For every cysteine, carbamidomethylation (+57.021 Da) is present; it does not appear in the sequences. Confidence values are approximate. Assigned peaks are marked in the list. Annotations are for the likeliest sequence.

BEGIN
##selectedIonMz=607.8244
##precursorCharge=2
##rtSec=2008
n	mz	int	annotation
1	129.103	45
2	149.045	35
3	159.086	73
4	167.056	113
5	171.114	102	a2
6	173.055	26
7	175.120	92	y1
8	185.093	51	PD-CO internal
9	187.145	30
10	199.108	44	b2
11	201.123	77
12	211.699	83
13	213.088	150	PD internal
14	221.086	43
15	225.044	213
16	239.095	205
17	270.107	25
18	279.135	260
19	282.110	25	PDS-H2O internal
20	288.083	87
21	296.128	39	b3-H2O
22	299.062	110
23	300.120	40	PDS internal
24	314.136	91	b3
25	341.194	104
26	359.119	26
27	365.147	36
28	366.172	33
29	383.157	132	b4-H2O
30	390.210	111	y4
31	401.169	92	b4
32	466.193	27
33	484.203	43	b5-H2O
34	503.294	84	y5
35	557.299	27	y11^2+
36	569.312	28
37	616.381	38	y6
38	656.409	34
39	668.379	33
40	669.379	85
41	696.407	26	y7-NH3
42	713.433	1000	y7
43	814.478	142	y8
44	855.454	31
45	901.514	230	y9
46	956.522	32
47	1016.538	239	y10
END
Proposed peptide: TPDSTPIIGGTR
Match confidence: secure, 99%
Calculated monoisotopic mass: 1213.6303 Da | Bonds covered: 9 of 11 | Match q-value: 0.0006 | From protein: D-amino acid dehydrogenase (dadA, Q579E2) | Protein positions: 358-369 | Taxon: Brucella abortus | Measured neutral mass: 1213.634 Da | Order not shown by the fragments: G9-T11

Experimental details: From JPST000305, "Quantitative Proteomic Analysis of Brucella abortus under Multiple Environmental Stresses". Derived from Brucella abortus. The sample: strain: 104-M; material: cells. The proteins were cleaved with trypsin. The peptides were measured on Q Exactive.